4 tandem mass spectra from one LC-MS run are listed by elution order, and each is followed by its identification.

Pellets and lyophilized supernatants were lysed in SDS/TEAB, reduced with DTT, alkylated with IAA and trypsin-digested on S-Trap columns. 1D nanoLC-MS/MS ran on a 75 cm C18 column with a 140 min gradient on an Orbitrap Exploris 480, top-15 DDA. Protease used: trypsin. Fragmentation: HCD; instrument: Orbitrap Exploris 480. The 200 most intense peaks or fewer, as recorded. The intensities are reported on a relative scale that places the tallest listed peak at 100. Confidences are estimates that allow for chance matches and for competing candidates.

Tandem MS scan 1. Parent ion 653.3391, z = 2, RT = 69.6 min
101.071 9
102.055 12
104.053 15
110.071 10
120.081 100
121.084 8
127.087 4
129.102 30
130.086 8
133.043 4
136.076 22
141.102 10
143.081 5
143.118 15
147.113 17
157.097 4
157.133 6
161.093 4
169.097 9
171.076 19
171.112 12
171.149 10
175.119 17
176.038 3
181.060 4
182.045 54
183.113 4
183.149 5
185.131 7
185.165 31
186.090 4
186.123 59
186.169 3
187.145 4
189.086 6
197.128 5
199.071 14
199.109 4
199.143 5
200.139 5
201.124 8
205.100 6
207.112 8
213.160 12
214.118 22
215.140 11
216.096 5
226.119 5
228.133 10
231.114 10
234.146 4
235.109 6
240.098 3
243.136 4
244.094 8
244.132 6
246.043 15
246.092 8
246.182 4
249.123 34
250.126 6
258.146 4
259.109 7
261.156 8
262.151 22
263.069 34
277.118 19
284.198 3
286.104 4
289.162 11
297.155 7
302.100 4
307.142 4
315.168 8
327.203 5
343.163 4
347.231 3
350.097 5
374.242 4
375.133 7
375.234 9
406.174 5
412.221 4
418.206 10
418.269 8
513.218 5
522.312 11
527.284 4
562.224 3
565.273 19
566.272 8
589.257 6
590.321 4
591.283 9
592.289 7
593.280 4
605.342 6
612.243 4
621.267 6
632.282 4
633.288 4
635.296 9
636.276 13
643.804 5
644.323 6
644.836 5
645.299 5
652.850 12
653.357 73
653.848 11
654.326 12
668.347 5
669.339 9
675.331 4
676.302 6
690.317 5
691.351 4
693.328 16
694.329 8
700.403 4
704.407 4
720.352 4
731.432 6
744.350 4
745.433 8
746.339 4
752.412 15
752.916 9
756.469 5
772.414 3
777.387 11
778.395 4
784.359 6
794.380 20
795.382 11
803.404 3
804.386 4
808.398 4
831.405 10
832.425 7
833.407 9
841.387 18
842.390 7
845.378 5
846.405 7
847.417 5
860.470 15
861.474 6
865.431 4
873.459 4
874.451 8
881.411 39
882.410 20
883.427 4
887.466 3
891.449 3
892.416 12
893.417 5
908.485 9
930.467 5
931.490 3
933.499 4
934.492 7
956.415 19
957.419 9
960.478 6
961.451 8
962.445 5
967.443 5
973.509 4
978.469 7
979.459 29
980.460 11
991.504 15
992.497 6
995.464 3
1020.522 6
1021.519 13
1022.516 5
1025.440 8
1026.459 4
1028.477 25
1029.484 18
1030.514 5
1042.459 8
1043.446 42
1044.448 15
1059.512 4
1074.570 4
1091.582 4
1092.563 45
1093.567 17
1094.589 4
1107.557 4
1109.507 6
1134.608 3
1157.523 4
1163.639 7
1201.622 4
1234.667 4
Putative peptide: NVTMEEAIALSK (0.99)
Labelled peaks:
mz,ion
147.11,y1
234.15,y2
347.23,y3
418.27,y4
731.43,y7
860.47,y8
991.50,y9
1092.56,y10
214.12,b2
315.17,b3
129.10,y1-H2O
130.09,y1-NH3
973.51,y9-H2O
1074.57,y10-H2O
297.16,b3-H2O
186.12,a2
644.32,precursor-H2O^2+
644.84,precursor-NH3^2+
102.06,imm(E)
104.05,imm(M)
861.47,y8 isotope
1093.57,y10 isotope

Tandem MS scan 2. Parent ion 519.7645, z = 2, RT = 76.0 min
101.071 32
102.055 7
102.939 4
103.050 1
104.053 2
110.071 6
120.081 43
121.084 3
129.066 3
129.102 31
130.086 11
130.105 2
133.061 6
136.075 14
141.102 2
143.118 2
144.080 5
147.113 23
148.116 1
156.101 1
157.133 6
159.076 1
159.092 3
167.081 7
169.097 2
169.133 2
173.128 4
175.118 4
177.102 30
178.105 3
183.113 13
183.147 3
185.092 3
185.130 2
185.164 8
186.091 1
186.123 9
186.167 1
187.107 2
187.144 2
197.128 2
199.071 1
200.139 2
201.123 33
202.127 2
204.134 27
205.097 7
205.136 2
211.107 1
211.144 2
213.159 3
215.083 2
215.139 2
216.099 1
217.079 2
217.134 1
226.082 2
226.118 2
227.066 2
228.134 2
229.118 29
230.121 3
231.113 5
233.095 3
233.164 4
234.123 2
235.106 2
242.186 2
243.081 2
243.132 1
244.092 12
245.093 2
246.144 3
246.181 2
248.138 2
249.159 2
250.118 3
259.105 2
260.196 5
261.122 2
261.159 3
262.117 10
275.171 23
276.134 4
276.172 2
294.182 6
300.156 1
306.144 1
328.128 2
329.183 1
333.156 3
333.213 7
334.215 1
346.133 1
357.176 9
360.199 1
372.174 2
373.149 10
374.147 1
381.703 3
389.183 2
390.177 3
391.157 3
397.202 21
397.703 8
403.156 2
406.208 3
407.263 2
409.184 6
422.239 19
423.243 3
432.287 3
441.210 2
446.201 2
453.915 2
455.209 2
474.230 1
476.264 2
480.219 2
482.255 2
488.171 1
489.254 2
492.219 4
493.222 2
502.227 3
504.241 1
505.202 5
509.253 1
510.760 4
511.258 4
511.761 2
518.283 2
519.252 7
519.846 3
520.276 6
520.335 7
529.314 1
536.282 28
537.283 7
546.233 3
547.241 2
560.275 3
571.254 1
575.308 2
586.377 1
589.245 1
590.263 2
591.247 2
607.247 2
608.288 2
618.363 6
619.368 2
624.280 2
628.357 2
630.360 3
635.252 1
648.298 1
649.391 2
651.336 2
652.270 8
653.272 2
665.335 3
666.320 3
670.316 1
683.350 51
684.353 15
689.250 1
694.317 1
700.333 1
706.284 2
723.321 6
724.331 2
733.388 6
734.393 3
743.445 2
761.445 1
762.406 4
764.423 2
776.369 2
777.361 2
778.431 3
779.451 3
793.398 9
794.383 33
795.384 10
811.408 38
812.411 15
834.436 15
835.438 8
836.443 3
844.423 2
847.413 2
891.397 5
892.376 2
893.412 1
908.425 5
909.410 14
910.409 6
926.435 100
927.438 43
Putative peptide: GFTDWVSVK (0.99)
Labelled peaks:
mz,ion
147.11,y1
246.18,y2
333.21,y3
618.36,y5
733.39,y6
834.44,y7
205.10,b2
306.14,b3
607.25,b5
129.10,y1-H2O
130.09,y1-NH3
482.26,y8-H2O^2+
589.25,b5-H2O
177.10,a2
510.76,precursor-H2O^2+
120.08,imm(F)
159.09,imm(W)
121.08,imm(F) isotope
130.11,y1-H2O isotope
148.12,y1 isotope
178.11,a2 isotope
334.22,y3 isotope
511.26,precursor-H2O^2+ isotope
511.76,precursor-H2O^2+ 2nd isotope
619.37,y5 isotope
734.39,y6 isotope
835.44,y7 isotope
836.44,y7 2nd isotope

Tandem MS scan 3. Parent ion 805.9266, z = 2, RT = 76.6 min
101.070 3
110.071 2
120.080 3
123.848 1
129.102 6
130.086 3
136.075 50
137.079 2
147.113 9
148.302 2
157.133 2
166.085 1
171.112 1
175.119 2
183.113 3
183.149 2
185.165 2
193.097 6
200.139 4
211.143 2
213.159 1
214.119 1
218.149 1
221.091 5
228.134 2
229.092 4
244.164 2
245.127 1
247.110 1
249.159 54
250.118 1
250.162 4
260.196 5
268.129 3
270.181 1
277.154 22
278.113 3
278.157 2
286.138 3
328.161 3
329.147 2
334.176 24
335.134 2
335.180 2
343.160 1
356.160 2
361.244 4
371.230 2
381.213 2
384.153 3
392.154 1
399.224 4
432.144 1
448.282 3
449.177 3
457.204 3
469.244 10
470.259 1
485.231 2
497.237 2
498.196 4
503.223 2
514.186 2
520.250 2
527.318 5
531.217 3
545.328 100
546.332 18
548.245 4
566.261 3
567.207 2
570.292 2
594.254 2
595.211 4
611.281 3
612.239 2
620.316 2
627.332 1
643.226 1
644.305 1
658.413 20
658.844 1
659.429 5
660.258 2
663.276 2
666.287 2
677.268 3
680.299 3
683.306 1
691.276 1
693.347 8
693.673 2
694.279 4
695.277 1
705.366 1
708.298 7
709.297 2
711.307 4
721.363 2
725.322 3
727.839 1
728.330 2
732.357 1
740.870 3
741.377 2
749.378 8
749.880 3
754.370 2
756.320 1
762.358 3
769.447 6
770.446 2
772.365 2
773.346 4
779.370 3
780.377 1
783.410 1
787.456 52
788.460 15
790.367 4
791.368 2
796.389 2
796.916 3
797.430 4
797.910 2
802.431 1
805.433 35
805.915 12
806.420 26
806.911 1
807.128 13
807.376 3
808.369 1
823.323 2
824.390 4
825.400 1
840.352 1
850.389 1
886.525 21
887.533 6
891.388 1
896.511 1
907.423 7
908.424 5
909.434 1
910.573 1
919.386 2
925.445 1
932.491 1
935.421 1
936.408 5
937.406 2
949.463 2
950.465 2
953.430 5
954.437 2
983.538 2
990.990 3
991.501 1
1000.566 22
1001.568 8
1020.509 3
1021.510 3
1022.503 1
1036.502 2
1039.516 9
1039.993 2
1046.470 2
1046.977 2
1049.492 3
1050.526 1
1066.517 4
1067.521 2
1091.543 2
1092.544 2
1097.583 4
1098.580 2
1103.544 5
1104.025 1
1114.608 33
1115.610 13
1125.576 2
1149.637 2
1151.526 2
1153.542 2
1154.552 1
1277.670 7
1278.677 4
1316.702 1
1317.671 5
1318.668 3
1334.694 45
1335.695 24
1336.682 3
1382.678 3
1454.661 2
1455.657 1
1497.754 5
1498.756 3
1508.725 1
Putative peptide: IYGYNNVEIPSTLK (0.99)
Labelled peaks:
mz,ion
147.11,y1
260.20,y2
361.24,y3
545.33,y5
658.41,y6
787.46,y7
886.53,y8
1000.57,y9
1114.61,y10
1277.67,y11
1334.69,y12
1497.75,y13
749.38,y13^2+
277.15,b2
334.18,b3
497.24,b4
611.28,b5
725.32,b6
824.39,b7
953.43,b8
1066.52,b9
129.10,y1-H2O
130.09,y1-NH3
527.32,y5-H2O
769.45,y7-H2O
983.54,y9-NH3
1097.58,y10-NH3
1317.67,y12-NH3
658.84,y12-H2O^2+
740.87,y13-NH3^2+
594.25,b5-NH3
708.30,b6-NH3
935.42,b8-H2O
936.41,b8-NH3
1049.49,b9-NH3
249.16,a2
469.24,a4
925.45,a8
796.92,precursor-H2O^2+
183.15,int(IP-CO)
193.10,int(YG-CO)
211.14,int(IP)
214.12,int(NV)
221.09,int(YG)
229.09,int(NN)
250.12,int(YN-CO)
268.13,int(PST-H2O)
278.11,int(YN)
286.14,int(PST)
328.16,int(NNV)
335.13,int(GYN)
343.16,int(NVE)
384.15,int(YGY)
392.15,int(YNN)
399.22,int(IPST)
449.18,int(GYNN)
457.20,int(NNVE)
498.20,int(YGYN)
136.08,imm(Y)
137.08,imm(Y) isotope
250.16,a2 isotope
278.16,b2 isotope
335.18,b3 isotope
546.33,y5 isotope
709.30,b6-NH3 isotope
741.38,y13-NH3^2+ isotope
749.88,y13^2+ isotope
770.45,y7-H2O isotope
788.46,y7 isotope
825.40,b7 isotope
887.53,y8 isotope
937.41,b8-NH3 isotope
954.44,b8 isotope
1001.57,y9 isotope
1067.52,b9 isotope
1098.58,y10-NH3 isotope
1115.61,y10 isotope
1278.68,y11 isotope
1318.67,y12-NH3 isotope
1335.70,y12 isotope
1498.76,y13 isotope

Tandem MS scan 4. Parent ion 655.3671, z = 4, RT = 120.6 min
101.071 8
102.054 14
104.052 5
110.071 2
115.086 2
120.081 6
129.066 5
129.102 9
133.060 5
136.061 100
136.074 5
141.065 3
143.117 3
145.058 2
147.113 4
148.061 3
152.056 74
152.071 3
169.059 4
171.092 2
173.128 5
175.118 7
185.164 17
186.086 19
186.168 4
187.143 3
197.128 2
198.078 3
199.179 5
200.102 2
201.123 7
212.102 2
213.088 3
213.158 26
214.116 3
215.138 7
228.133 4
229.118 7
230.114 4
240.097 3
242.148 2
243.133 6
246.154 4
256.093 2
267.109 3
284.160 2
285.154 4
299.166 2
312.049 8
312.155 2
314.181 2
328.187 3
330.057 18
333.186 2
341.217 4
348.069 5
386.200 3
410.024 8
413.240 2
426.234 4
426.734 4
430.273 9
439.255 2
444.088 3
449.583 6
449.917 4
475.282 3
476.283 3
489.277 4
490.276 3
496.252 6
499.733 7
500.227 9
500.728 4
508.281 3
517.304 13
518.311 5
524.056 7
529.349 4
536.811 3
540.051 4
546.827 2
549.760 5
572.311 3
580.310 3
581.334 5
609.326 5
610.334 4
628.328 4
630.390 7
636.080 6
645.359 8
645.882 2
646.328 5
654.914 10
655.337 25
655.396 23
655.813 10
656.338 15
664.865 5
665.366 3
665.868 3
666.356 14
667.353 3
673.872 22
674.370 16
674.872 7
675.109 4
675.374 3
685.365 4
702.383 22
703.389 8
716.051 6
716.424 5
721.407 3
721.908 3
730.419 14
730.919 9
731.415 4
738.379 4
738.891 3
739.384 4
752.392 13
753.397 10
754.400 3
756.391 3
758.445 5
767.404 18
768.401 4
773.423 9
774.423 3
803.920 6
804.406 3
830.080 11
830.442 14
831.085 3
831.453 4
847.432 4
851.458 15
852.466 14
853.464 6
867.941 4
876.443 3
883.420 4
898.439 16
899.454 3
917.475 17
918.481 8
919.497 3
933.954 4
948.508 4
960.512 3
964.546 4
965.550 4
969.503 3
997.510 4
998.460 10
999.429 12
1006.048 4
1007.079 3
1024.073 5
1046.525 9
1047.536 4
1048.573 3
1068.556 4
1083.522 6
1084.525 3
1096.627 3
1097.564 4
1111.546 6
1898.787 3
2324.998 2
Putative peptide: EHKIPASITLAQGLLESGAGQSALAR (0.90)
Labelled peaks:
mz,ion
175.12,y1
246.15,y2
430.27,y4
517.30,y5
645.36,y6
702.38,y7
773.42,y8
830.44,y9
917.48,y10
1046.53,y11
580.31,y12^2+
267.11,b2
508.28,b4
489.28,b9^2+
581.33,b11^2+
673.87,b13^2+
449.58,b13^3+
730.42,b14^2+
413.24,y4-NH3
314.18,y6-H2O^2+
685.37,y7-NH3
756.39,y8-NH3
899.45,y10-H2O
628.33,y13-NH3^2+
919.50,y19-H2O^2+
960.51,b9-NH3
536.81,b10-H2O^2+
664.87,b13-H2O^2+
721.41,b14-H2O^2+
102.05,a1
101.07,imm(Q)
110.07,imm(H)
449.92,b13^3+ isotope
518.31,y5 isotope
665.37,b13-H2O^2+ isotope
665.87,b13-H2O^2+ 2nd isotope
674.37,b13^2+ isotope
674.87,b13^2+ 2nd isotope
675.37,b13^2+ 3rd isotope
703.39,y7 isotope
721.91,b14-H2O^2+ isotope
730.92,b14^2+ isotope
731.42,b14^2+ 2nd isotope
774.42,y8 isotope
831.45,y9 isotope
918.48,y10 isotope
1047.54,y11 isotope
Likely interfering peptide: GQVTELGAVNVMTGIYTGR (3+, m/z 656.01): b2 186.09, b3 285.15, y3 333.19, b4 386.20, y4 496.25, y6 666.36, y7 767.40, y8 898.44, y9 997.51, b11 1068.56, y10 1111.55